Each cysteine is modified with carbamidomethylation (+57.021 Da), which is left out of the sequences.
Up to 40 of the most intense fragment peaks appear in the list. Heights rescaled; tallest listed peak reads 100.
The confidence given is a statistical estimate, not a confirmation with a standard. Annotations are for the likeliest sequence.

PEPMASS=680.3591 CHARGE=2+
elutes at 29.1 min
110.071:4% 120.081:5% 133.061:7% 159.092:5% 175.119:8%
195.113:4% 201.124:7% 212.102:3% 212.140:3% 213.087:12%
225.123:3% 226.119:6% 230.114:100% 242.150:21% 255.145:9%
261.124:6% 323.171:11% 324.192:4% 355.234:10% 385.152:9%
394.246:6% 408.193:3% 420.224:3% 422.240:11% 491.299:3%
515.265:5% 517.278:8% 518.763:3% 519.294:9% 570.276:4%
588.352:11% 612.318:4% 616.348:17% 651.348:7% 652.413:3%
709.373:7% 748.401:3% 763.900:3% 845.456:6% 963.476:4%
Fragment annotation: y1 = 133.06; y2 = 230.11; y6 = 651.35; y7 = 748.40; y8 = 845.46; b2 = 242.15; b3 = 355.23; b4 = 515.27; b5 = 612.32; b6 = 709.37; y2-H2O = 212.10; y2-NH3 = 213.09; b2-NH3 = 225.12; PP internal = 195.11; PQ internal = 226.12; PPQ internal = 323.17; PPPQ internal = 420.22; PPQV internal = 422.24; PPPPQ internal = 517.28; PPPQV internal = 519.29; PPPPQV internal = 616.35
Peptide: IQLCPPPPQVPN
Conf.: 99%
Modified residues: only the fixed ones
Formula: C61H98N16O17S
Monoisotopic mass: 1358.7017 Da
Error: +1.5 ppm
Explained intensity: 72%
Cleavages seen: 7 of 11
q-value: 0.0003
Stretches of unproven order: I1-Q2, P7-V10

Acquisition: Digestion: trypsin. Analysis was carried out on Q Exactive.